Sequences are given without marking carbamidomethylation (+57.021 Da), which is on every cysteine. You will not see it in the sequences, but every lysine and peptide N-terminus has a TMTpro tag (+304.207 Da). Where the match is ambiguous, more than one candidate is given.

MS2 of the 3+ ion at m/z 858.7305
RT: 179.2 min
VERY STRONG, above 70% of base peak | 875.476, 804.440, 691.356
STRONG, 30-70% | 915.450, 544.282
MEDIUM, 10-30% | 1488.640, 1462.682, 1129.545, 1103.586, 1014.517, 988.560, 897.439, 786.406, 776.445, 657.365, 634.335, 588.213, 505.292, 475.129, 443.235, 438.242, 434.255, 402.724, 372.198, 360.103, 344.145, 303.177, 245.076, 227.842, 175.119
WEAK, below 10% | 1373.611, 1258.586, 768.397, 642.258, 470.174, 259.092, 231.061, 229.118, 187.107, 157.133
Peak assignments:
175.119 → y1+
229.118 → int. LD
231.061 → int. DD
245.076 → int. DE
259.092 → int. EE
303.177 → y2+
344.145 → int. LDD
360.103 → int. DDE
372.198 → y3-H3PO4+
434.255 → b1+
443.235 → y4-H3PO4+
470.174 → y3+
475.129 → int. DDED
505.292 → b2+
544.282 → y5-H3PO4+
634.335 → b3+
642.258 → y5+
657.365 → y6-H3PO4+
691.356 → b4+
776.445 → a5+
786.406 → y7-H3PO4+
804.440 → b5+
875.476 → b6+
915.450 → y8-H3PO4+
988.560 → b7+
1014.517 → y9-H3PO4+
1103.586 → b8+
1129.545 → y10-H3PO4+
1258.586 → y11-H3PO4+
1373.611 → y12-H3PO4+
1462.682 → b11+
1488.640 → y13-H3PO4+
Ranking:
#1 EAEGLALDDEDVEELTAS(+79.97)QR - 99%
Formula: C97[13C]7H170N25[15N]2O46P
Calculated mass: 2573.1706 Da
Precursor mass error: -0.4 ppm
Intensity explained: 90%
Observed mass: 2573.170 Da
Order taken from the database: D9-D11, V12-L15, T16-A17

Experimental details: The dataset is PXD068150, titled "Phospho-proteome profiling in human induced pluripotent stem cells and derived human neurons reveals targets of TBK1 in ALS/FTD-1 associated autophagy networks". The origin of the sample is Homo sapiens. Conditions of this sample: method: TMTpro 18-plex, Orbitrap HCD MS2. Protein digestion was performed with trypsin. Fragmented using HCD.